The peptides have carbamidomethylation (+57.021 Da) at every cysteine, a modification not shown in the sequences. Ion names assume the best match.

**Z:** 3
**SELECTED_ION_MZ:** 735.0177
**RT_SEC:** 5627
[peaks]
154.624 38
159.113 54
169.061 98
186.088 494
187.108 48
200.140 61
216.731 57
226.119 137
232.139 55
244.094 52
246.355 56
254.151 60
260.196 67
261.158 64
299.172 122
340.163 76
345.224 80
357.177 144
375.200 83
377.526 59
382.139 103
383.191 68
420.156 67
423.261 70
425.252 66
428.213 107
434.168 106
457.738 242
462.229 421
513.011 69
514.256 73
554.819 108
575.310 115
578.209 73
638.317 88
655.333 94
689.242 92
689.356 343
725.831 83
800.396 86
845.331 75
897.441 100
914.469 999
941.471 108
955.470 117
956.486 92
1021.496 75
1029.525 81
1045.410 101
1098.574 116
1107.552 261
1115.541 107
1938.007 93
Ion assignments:
m/z 261.158: y(2)
m/z 375.200: y(3)
m/z 462.229: y(4)
m/z 575.310: y(5)
m/z 689.356: y(6)
m/z 914.469: y(8)
m/z 457.738: y(8)^2
m/z 1115.541: y(10)
m/z 186.088: b(2)
m/z 299.172: b(3)
m/z 428.213: b(4)
m/z 655.333: b(6)
m/z 941.471: b(9)
m/z 800.396: y(7)-NH3
m/z 897.441: y(8)-NH3
m/z 169.061: b(2)-NH3
m/z 638.317: b(6)-NH3
m/z 226.119: internal-PQ
m/z 244.094: internal-EN
m/z 340.163: internal-NPQ
m/z 357.177: internal-NLE
m/z 420.156: internal-NAM[Oxidation]S
m/z 434.168: internal-TNAM[Oxidation]
ID: ANLENLTNAM[Oxidation]SNPQNLSNNK
Match confidence: toss-up, 50%
Other candidates: ANIENLTNAM[Oxidation]SNPQNLSNNK (toss-up, 50%)
Measured neutral mass: 2202.031 Da

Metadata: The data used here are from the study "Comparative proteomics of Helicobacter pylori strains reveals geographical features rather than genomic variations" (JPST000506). Sample details: organism: Helicobacter pylori. Protease for the digest: trypsin.